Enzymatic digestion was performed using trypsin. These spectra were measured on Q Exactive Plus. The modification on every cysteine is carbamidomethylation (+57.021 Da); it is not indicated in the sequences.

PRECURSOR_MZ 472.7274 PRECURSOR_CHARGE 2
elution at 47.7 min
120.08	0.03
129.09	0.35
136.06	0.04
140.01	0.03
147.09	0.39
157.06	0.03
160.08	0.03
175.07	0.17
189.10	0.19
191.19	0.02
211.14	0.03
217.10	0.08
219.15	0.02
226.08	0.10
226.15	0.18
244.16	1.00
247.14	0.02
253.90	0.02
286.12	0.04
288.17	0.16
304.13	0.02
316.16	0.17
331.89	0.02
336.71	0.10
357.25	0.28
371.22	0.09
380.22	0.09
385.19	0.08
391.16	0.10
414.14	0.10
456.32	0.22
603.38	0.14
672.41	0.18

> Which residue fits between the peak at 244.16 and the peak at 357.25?
That is a gap of 113.09, so it matches leucine or isoleucine (L/I) (residue mass 113.08).

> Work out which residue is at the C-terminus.
K (lysine).

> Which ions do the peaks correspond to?
y2 +PK 244.16
y3 +L 357.25
y4 +V 456.32
y5 +F 603.38
b2 +SS 175.07
y2-H2O 226.15
y6-H3PO4 672.41
y6-H3PO4^2 336.71
y7-H3PO4^2 380.22
b2-H2O 157.06
b4-H3PO4 391.16
int. LP 211.14
int. FV-CO 219.15
int. FV 247.14
int. S[Phospho]FV 414.14
Imm-F 120.08

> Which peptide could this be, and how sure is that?
SSS[Phospho]FVLPK
Reliability: 0.99